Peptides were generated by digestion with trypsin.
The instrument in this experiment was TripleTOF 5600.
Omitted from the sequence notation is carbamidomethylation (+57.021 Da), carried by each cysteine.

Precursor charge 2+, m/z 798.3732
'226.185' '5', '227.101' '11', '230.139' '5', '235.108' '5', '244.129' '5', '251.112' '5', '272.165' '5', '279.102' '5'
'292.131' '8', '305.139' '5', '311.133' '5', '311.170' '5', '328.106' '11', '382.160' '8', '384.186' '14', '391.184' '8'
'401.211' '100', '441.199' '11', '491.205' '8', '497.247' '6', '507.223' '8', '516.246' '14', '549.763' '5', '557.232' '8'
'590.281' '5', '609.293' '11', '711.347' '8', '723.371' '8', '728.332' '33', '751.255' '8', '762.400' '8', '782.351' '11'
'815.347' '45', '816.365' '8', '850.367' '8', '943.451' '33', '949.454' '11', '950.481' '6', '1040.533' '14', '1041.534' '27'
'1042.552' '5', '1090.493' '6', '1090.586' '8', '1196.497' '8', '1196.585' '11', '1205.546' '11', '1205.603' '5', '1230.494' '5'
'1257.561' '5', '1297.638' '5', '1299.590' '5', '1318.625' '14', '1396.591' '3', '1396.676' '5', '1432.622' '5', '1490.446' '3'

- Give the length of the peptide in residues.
  A total of 13 residues.

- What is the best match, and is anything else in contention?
  YDLNFKSPDDPER (0.99)

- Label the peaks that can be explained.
  401.21 -> y3, 516.25 -> y4, 728.33 -> y6, 815.35 -> y7, 943.45 -> y8, 279.10 -> b2, 384.19 -> y3-17

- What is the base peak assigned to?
  m/z 401.211 is labelled y3, which refers to the last 3 residues (PER), charge 1+.